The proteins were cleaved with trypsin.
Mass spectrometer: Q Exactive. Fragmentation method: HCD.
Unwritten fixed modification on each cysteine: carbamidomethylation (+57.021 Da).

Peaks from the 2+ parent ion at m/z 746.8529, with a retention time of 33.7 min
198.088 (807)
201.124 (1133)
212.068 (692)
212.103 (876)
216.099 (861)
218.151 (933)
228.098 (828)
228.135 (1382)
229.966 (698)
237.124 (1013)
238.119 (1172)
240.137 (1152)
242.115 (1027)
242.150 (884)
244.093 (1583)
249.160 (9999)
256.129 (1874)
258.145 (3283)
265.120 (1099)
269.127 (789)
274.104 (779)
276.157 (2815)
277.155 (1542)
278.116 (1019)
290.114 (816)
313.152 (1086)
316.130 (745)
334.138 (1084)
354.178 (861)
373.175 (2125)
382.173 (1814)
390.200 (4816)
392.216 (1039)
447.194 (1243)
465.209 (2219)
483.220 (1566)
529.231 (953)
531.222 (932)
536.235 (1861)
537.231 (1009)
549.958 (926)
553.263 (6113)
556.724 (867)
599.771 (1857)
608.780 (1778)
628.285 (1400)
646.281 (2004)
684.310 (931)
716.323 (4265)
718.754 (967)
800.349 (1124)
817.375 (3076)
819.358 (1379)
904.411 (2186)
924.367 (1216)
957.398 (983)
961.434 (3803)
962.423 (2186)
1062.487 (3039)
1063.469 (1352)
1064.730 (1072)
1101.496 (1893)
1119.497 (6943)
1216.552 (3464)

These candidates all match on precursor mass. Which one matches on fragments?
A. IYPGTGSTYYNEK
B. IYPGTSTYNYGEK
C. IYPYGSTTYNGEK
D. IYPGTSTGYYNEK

A, which is IYPGTGSTYYNEK. Ion matches (b and y): 12 for A, 7 for B, 5 for C and 10 for D.

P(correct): 99%
Ions assigned: 276.157 = y2 | 390.200 = y3 | 553.263 = y4 | 716.323 = y5 | 817.375 = y6 | 904.411 = y7 | 961.434 = y8 | 1062.487 = y9 | 1119.497 = y10 | 1216.552 = y11 | 608.780 = y11++ | 277.155 = b2 | 258.145 = y2-H2O | 373.175 = y3-NH3 | 536.235 = y4-NH3 | 800.349 = y6-NH3 | 1101.496 = y10-H2O | 599.771 = y11-H2O++ | 249.160 = a2 | 198.088 = internal-GTG-H2O | 216.099 = internal-GTG | 237.124 = internal-TY-CO | 238.119 = internal-PGT-H2O | 244.093 = internal-NE | 256.129 = internal-PGT | 265.120 = internal-TY | 278.116 = internal-YN | 313.152 = internal-PGTG